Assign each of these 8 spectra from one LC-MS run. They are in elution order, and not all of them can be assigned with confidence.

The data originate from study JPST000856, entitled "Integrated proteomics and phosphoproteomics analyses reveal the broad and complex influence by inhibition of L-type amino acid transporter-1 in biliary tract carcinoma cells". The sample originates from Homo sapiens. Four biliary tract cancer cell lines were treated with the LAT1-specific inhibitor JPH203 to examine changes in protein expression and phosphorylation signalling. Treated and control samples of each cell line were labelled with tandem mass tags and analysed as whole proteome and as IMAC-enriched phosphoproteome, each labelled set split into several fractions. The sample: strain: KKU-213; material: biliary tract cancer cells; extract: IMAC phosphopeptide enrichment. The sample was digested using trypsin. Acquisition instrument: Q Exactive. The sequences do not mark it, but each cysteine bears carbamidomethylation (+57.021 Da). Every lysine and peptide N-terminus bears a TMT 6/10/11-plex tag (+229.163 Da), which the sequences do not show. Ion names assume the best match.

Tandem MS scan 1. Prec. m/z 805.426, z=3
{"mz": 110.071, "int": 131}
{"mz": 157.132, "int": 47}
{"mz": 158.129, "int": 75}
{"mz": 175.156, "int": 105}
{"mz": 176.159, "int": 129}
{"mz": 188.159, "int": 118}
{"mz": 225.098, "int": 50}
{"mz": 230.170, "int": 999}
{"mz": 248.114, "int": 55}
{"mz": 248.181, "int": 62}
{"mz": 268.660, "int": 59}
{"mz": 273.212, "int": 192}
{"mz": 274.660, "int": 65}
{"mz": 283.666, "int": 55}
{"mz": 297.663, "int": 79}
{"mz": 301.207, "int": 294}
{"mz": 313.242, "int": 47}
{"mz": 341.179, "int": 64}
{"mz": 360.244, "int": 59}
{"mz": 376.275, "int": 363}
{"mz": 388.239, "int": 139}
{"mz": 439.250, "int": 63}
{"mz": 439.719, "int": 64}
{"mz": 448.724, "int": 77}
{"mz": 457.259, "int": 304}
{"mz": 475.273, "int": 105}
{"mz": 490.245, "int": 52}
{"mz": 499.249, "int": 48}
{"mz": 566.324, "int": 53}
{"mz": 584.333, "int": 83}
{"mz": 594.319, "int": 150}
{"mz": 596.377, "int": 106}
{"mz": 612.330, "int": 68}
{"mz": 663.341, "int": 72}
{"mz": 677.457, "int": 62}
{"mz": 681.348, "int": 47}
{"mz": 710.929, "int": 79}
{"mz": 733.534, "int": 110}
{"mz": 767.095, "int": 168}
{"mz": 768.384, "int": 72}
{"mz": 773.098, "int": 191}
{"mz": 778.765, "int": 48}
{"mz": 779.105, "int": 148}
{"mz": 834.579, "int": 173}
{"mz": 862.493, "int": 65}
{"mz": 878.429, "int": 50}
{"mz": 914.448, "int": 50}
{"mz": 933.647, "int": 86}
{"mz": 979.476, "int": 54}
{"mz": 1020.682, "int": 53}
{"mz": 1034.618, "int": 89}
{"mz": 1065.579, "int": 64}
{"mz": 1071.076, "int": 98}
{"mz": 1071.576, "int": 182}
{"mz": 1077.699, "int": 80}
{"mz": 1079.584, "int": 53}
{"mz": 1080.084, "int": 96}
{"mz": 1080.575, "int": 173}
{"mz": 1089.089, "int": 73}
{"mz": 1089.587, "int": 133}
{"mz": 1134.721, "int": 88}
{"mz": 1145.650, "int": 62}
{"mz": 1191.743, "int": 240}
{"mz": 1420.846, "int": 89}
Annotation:
376.275	y1 +K
733.534	y2 +K
834.579	y3 +T
933.647	y4 +V
1020.682	y5 +S
1077.699	y6 +G
1134.721	y7 +G
1191.743	y8 +G
596.377	y8^2
1420.846	y10 +TQ
710.929	y10^2
301.207	b1 +A
388.239	b2 +S
475.273	b3 +S
612.330	b4 +H
457.259	b3-H2O
594.319	b4-H2O
297.663	b4-H2O^2
681.348	b5-H3PO4
341.179	b5-H3PO4^2
768.384	b6-H3PO4
448.724	b7-H3PO4^2
499.249	b8-H3PO4^2
273.212	a1
360.244	a2
584.333	a4
225.098	SH internal
110.071	imm(H)
230.170	cleaved tag
Peptide matches:
- ASSHS(+79.97)SQTQGGGSVTKK (prob. 85%)
- ASSHSS(+79.97)QTQGGGSVTKK (prob. 5%)
- ASS(+79.97)HSSQTQGGGSVTKK (prob. 5%)

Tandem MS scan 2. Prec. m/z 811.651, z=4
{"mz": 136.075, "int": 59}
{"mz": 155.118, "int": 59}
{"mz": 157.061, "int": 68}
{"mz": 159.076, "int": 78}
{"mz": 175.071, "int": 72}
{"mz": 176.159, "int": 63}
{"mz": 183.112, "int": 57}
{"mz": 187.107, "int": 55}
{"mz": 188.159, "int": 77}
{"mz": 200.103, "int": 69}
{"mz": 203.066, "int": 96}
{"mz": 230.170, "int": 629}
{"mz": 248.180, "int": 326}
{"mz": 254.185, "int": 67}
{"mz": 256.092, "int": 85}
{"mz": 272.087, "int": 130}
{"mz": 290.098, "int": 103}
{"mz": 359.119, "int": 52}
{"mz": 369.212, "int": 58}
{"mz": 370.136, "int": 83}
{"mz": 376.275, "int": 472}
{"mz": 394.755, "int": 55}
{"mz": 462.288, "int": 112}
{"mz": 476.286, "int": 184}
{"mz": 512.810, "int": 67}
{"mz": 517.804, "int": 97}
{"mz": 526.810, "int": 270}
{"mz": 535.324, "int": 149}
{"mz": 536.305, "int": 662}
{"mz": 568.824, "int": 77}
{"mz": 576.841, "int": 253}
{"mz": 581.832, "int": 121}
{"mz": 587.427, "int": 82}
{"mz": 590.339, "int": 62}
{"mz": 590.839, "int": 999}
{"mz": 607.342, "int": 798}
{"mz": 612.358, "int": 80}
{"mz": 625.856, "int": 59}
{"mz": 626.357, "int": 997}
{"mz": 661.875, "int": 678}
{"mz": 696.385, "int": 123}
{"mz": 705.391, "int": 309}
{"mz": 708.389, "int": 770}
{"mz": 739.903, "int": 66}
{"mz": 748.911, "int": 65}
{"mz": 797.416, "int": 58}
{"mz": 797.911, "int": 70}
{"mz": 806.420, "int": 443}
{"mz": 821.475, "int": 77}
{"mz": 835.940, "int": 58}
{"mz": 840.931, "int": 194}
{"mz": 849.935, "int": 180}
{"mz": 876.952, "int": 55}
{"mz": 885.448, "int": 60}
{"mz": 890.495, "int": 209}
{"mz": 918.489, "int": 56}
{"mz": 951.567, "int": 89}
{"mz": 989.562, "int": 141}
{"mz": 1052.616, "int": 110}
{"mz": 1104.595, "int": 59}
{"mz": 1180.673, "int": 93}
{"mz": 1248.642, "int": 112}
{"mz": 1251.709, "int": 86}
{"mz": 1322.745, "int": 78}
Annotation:
376.275	y1 +K
536.305	y2 +C
607.342	y3 +A
708.389	y4 +T
821.475	y5 +L
587.427	b1 +K
394.755	b4^2 +GGS
951.567	b5 +Y
476.286	b5^2
1052.616	b6 +T
526.810	b6^2
1180.673	b7 +Q
590.839	b7^2
1251.709	b8 +A
626.357	b8^2
1322.745	b9 +A
661.875	b9^2
705.391	b10^2 +S
748.911	b11^2 +S
806.420	b12^2 +D
849.935	b13^2 +S
885.448	b14^2 +A
890.495	y6-H3PO4
989.562	y7-H3PO4
1104.595	y8-H3PO4
1248.642	y10-H3PO4
517.804	b6-H2O^2
581.832	b7-H2O^2
696.385	b10-H2O^2
739.903	b11-H2O^2
797.416	b12-H2O^2
797.911	b12-NH3^2
840.931	b13-H2O^2
157.061	SS-H2O internal
159.076	AS internal
175.071	SS internal
200.103	QA internal
203.066	SD internal
272.087	SSD-H2O internal
290.098	SSD internal
136.075	imm(Y)
230.170	cleaved tag
Peptide matches:
- KGGSYTQAASSDSAQGSDVS(+79.97)LTACK (prob. 99%)

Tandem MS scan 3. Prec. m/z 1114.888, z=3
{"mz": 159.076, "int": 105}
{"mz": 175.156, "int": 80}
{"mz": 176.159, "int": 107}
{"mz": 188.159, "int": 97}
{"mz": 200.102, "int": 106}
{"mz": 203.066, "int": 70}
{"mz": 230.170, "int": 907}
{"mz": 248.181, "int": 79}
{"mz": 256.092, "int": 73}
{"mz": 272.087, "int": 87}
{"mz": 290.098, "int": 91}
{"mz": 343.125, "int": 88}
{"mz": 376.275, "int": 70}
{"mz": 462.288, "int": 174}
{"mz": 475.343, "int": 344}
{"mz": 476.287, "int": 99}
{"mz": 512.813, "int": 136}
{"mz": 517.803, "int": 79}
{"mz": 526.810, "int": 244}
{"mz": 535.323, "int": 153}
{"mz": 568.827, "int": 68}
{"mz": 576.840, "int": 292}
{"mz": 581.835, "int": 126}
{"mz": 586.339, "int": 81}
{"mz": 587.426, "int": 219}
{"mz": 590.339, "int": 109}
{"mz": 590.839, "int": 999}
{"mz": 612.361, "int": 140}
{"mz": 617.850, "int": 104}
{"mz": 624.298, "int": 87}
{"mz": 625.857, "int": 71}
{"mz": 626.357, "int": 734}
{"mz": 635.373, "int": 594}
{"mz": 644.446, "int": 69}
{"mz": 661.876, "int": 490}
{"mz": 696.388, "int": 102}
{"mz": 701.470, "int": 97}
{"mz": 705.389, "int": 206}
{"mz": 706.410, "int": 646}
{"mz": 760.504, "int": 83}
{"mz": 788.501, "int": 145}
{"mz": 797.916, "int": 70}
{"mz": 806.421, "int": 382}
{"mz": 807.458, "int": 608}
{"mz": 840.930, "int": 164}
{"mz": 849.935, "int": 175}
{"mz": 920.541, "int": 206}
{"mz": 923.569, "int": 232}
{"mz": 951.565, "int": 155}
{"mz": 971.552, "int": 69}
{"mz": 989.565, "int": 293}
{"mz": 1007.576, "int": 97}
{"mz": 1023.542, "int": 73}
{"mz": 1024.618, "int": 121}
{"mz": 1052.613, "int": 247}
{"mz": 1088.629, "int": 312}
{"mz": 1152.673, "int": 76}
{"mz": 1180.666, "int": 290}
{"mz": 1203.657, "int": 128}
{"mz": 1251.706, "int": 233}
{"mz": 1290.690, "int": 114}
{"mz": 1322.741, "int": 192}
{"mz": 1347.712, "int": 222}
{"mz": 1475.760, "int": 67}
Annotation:
475.343	y2 +KV
635.373	y3 +C
706.410	y4 +A
807.458	y5 +T
920.541	y6 +L
587.426	b1 +K
644.446	b2 +G
701.470	b3 +G
788.501	b4 +S
951.565	b5 +Y
476.287	b5^2
1052.613	b6 +T
526.810	b6^2
1180.666	b7 +Q
590.839	b7^2
1251.706	b8 +A
626.357	b8^2
1322.741	b9 +A
661.876	b9^2
705.389	b10^2 +S
806.421	b12^2 +SD
849.935	b13^2 +S
989.565	y7-H3PO4
1088.629	y8-H3PO4
1203.657	y9-H3PO4
1290.690	y10-H3PO4
1347.712	y11-H3PO4
1475.760	y12-H3PO4
517.803	b6-H2O^2
581.835	b7-H2O^2
617.850	b8-NH3^2
696.388	b10-H2O^2
840.930	b13-H2O^2
760.504	a4
923.569	a5
1024.618	a6
1152.673	a7
159.076	AS internal
200.102	QA internal
203.066	SD internal
272.087	SSD-H2O internal
290.098	SSD internal
230.170	cleaved tag
Peptide matches:
- KGGSYTQAASSDSAQGSDVS(+79.97)LTACKV (prob. 95%)

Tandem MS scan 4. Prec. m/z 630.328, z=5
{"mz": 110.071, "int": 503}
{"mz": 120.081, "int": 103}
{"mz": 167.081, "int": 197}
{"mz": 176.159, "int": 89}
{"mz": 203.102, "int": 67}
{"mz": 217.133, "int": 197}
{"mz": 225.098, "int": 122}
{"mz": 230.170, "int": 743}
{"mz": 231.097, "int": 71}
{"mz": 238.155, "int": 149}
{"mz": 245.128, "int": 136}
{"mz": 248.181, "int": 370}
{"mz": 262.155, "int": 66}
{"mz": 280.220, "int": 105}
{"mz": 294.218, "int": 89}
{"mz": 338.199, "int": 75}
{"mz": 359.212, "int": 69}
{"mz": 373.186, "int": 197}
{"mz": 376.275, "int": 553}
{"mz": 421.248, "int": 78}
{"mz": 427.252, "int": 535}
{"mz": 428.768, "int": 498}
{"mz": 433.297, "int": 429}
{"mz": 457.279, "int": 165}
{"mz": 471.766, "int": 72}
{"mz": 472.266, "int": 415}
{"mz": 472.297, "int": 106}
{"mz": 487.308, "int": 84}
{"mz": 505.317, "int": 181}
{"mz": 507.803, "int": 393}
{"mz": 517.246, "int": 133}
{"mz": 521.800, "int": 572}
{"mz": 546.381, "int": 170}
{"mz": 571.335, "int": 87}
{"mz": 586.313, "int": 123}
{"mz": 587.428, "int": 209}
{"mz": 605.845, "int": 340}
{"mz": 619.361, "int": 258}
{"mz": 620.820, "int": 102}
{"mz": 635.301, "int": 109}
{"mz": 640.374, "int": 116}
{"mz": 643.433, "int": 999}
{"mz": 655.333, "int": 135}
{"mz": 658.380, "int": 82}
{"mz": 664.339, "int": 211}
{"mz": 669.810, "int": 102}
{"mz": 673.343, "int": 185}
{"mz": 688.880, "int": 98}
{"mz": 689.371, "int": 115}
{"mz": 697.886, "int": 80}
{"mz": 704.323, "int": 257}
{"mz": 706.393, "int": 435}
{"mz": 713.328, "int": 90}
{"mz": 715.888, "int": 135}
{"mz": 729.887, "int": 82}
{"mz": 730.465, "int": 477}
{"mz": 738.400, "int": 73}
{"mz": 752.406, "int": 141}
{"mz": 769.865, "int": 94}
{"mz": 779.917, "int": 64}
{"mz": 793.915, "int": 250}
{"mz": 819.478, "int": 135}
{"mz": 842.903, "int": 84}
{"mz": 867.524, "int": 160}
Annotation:
376.275	y1 +K
433.297	y2 +G
546.381	y3 +L
643.433	y4 +P
730.465	y5 +S
867.524	y6 +H
587.428	b1 +K
294.218	b1^2
428.768	b4^2 +PGD
457.279	b5^2 +G
521.800	b6^2 +E
571.335	b7^2 +V
605.845	b8-H3PO4^2
697.886	b10-H3PO4^2
203.102	TE-CO internal
217.133	PF-CO internal
225.098	HS internal
231.097	TE internal
245.128	PF internal
373.186	PFQ internal
110.071	imm(H)
120.081	imm(F)
230.170	cleaved tag
Peptide matches:
- KPGDGEVS(+79.97)PSTEDAPFQHSPLGK (prob. 98%)

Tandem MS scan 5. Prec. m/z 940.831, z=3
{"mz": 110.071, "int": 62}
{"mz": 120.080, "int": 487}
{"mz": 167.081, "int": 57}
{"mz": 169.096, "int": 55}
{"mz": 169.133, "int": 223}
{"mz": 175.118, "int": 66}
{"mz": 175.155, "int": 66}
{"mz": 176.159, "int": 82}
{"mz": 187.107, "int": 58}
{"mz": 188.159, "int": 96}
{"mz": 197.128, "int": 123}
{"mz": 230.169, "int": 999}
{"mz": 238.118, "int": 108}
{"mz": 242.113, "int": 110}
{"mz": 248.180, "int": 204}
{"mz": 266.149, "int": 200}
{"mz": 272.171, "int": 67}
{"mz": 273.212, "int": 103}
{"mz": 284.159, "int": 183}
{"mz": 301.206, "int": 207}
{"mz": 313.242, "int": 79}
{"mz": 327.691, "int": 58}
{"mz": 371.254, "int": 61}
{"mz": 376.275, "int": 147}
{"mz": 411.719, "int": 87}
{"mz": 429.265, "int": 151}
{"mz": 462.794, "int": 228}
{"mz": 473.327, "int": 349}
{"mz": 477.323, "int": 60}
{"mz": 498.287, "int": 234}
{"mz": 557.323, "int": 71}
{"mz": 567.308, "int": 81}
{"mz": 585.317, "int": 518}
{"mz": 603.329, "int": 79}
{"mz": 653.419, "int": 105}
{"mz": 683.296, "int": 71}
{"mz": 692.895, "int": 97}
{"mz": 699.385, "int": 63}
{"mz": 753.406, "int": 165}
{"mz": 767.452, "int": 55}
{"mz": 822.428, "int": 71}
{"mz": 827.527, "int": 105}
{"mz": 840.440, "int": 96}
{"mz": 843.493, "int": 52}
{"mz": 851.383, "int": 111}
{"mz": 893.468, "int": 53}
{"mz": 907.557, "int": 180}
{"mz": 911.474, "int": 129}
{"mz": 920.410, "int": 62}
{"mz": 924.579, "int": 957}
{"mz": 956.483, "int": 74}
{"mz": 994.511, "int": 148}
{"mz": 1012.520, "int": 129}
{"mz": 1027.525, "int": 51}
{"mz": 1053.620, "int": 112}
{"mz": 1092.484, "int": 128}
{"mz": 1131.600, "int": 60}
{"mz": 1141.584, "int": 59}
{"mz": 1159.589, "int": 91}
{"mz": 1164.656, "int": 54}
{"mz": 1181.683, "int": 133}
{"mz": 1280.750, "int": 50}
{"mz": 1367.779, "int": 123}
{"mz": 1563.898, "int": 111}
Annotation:
175.118	y1 +R
272.171	y2 +P
827.527	y5 +PTK
924.579	y6 +P
462.794	y6^2
1053.620	y7 +E
1181.683	y8 +Q
1280.750	y9 +V
1367.779	y10 +S
1563.898	y12 +PV
301.206	b1 +A
429.265	b2 +Q
683.296	b4 +S(+79.97)S
851.383	b6 +PA
907.557	y6-NH3
1164.656	y8-NH3
498.287	b3-H3PO4
585.317	b4-H3PO4
753.406	b6-H3PO4
840.440	b7-H3PO4
920.410	b7-H2O
911.474	b8-H3PO4
1012.520	b9-H3PO4
1092.484	b9-H2O
1159.589	b10-H3PO4
273.212	a1
169.096	PA internal
169.133	PV-CO internal
187.107	VS internal
197.128	PV internal
266.149	PVS-H2O internal
284.159	PVS internal
653.419	PPTK internal
120.080	imm(F)
230.169	cleaved tag
Peptide matches:
- AQS(+79.97)SPASATFPVSVQEPPTKPR (prob. 50%)
- AQSS(+79.97)PASATFPVSVQEPPTKPR (prob. 45%)

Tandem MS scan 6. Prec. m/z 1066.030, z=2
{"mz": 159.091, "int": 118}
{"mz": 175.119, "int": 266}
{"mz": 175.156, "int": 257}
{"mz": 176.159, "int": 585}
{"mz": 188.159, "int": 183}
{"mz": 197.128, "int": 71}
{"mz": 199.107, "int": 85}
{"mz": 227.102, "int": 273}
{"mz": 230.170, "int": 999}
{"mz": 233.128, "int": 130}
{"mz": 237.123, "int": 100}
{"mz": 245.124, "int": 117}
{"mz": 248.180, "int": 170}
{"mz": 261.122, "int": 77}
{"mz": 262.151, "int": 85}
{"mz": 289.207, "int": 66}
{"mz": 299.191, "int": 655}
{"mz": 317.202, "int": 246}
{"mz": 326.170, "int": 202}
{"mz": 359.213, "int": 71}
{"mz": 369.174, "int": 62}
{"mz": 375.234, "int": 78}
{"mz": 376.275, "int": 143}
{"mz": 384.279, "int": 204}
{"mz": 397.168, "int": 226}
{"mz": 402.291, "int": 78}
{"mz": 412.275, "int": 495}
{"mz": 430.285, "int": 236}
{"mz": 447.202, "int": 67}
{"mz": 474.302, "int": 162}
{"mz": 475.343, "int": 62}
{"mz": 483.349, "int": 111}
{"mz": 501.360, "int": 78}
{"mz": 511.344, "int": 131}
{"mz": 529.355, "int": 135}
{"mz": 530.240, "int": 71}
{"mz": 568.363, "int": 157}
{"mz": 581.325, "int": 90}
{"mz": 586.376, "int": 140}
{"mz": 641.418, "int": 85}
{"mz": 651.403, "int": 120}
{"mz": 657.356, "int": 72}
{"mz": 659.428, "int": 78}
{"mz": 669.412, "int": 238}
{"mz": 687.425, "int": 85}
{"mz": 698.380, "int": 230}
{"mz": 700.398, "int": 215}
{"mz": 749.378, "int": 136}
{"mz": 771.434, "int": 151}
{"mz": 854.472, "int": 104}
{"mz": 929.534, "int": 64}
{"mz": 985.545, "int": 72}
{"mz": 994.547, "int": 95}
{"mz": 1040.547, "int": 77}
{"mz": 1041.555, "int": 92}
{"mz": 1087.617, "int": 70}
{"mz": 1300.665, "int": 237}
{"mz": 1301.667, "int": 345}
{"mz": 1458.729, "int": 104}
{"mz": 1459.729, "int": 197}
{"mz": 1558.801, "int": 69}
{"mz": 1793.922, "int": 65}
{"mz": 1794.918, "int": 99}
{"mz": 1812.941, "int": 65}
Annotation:
175.119	y1 +R
262.151	y2 +S
375.234	y3 +I
474.302	y4 +V
700.398	y6 +PE
771.434	y7 +A
397.168	b1 +S(+79.97)
245.124	y2-NH3
854.472	y8-CH4SO
1040.547	y9-CH4SO
1300.665	y11-CH4SO
1458.729	y13-CH4SO
412.275	b2-H3PO4
511.344	b3-H3PO4
568.363	b4-H3PO4
669.412	b5-H3PO4
749.378	b5-H2O
929.534	b7-H3PO4
369.174	a1
581.325	a3
326.170	PEV internal
447.202	PYW internal
159.091	imm(W)
230.170	cleaved tag
1041.555	y9-CH4SO iso1
1301.667	y11-CH4SO iso1
Peptide matches:
- S(+79.97)LVGTPYWM(+15.99)APEVISR (prob. 50%)
- SLVGT(+79.97)PYWM(+15.99)APEVISR (prob. 45%)

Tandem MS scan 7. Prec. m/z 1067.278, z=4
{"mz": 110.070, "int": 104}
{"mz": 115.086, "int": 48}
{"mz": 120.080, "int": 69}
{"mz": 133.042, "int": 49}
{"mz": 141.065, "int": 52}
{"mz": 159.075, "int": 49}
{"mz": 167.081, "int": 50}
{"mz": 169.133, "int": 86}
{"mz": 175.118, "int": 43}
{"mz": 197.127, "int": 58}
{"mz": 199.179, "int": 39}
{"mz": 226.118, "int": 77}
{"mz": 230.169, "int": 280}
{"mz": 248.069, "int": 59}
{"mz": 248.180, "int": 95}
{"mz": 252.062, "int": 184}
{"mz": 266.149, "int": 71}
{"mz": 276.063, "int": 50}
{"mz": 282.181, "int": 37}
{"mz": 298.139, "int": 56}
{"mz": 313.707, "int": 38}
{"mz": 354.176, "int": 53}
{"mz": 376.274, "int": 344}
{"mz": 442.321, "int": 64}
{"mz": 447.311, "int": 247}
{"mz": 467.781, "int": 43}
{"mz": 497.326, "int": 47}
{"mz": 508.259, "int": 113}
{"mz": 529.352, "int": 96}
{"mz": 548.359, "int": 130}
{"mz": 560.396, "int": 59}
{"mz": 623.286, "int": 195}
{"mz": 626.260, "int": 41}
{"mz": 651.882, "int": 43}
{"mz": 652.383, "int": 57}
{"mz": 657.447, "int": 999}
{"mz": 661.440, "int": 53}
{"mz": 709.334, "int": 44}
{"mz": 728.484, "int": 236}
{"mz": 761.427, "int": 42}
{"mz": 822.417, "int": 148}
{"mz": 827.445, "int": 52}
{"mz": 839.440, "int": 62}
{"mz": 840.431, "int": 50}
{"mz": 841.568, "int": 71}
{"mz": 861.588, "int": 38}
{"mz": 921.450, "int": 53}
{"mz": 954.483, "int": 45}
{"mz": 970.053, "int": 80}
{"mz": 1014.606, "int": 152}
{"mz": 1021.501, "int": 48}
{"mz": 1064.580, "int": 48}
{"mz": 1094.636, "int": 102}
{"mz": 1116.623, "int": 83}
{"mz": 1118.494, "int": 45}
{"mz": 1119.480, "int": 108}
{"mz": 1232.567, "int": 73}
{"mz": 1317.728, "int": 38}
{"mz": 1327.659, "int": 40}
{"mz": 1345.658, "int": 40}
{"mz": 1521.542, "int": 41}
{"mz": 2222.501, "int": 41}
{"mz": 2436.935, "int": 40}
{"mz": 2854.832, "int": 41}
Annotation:
376.274	y1 +K
447.311	y2 +A
548.359	y3 +T
661.440	y4 +L
1014.606	y7 +PQQ
442.321	b2 +LV
529.352	b3 +S
1094.636	b10
266.149	PPA internal
354.176	PQQ internal
230.169	cleaved tag
Peptide matches:
- LVSPPASAAASS(+79.97)PSSS(+79.97)PSPQPVSELDLSSEPQQLTAK (prob. 15%)
- LVSPPASAAASS(+79.97)PSSSPS(+79.97)PQPVSELDLSSEPQQLTAK (prob. 15%)
- LVSPPASAAASSPSSS(+79.97)PS(+79.97)PQPVSELDLSSEPQQLTAK (prob. 10%)
- other (prob. 60%)

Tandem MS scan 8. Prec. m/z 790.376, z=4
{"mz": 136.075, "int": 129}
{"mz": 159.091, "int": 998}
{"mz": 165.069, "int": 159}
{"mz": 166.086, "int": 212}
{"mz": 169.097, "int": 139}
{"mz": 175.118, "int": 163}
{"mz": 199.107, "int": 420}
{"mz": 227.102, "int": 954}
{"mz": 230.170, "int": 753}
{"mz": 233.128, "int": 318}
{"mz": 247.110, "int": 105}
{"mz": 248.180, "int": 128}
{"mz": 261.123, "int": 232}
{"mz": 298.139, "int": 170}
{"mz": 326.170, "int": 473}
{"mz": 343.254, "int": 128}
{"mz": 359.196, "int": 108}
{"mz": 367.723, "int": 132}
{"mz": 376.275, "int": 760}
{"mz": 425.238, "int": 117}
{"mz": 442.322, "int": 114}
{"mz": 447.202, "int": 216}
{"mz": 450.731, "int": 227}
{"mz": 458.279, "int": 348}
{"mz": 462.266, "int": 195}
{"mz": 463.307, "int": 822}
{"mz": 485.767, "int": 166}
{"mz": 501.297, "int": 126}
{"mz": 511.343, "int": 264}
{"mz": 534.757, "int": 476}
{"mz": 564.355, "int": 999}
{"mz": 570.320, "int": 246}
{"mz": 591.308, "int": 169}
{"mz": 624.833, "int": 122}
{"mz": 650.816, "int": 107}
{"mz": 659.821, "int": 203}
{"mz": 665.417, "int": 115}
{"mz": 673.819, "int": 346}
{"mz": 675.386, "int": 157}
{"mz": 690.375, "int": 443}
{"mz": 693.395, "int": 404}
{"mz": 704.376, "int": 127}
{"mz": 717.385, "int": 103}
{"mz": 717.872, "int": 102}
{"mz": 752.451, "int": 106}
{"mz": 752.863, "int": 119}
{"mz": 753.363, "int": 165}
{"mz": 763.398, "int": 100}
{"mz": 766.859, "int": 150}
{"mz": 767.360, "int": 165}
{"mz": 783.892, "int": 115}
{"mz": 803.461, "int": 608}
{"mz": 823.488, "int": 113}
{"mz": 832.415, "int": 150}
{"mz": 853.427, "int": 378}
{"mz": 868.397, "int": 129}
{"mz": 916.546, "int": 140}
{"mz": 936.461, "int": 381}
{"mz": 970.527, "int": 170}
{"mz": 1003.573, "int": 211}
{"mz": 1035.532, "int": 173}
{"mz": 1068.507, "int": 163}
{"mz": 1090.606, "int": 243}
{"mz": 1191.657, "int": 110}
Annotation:
376.275	y1 +K
463.307	y2 +S
564.355	y3 +T
693.395	y4 +E
853.427	y5 +C
501.297	b2 +RD
673.819	b9^2
766.859	b10^2 +W
675.386	y4-H2O
936.461	y6-CH4SO
1035.532	y7-CH4SO
570.320	b3-H3PO4
717.385	b4-H3PO4
359.196	b4-H3PO4^2
1068.507	b7-H2O
534.757	b7-H2O^2
624.833	b9-H3PO4^2
717.872	b10-H3PO4^2
298.139	APE internal
326.170	PEV internal
425.238	PEVV internal
447.202	PYW internal
136.075	imm(Y)
159.091	imm(W)
230.170	cleaved tag
767.360	b10^2 iso1
Peptide matches:
- RDS(+79.97)FIGTPYWMAPEVVM(+15.99)CETSK (prob. 35%)
- RDS(+79.97)FIGTPYWM(+15.99)APEVVMCETSK (prob. 30%)
- RDSFIGT(+79.97)PYWMAPEVVM(+15.99)CETSK (prob. 20%)